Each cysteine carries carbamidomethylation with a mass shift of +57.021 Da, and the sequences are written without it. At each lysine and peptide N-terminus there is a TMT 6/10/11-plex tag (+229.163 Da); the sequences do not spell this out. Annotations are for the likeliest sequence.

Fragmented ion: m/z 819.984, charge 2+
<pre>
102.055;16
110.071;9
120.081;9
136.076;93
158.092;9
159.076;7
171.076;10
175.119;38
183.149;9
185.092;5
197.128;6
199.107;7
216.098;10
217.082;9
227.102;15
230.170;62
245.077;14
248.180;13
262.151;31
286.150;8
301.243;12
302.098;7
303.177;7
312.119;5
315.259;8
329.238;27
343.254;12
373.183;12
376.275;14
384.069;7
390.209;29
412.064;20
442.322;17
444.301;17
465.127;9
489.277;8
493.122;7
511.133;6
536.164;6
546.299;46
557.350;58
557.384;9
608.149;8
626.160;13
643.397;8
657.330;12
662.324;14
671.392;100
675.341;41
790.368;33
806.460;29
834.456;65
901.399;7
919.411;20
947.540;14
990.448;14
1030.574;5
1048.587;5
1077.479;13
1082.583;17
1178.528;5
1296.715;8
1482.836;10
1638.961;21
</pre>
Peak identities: 175.119: y1, 262.151: y2, 1082.583: y10, 1296.715: y12, 343.254: b1, 444.301: b2, 557.384: b3, 158.092: y1-NH3, 315.259: a1, 1638.961: precursor, 102.055: imm E, 230.170: intact tag
Candidate: ITLPVLAPEVDSR - 90%
Mods: only the fixed ones | Formula: C71[13C]4H128N17[15N]O22 | Theoretical neutral mass: 1637.9555 Da | Protein match: Galactoside alpha-(1,2)-fucosyltransferase 1 (FUT1, P19526) | Position in protein: 126-138 | Measured neutral mass: 1637.953 Da

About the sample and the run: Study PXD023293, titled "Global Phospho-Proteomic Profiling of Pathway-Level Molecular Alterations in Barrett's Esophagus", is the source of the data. The specimen is from Homo sapiens. Sample details: material: esophageal biopsy; multiplexed: Barrett's esophagus, paired adjacent normal and non-Barrett's control biopsies. Digestion was done with trypsin. Mass spectrometer: Q Exactive HF-X. Note that fragments of known charge are reported as if singly charged.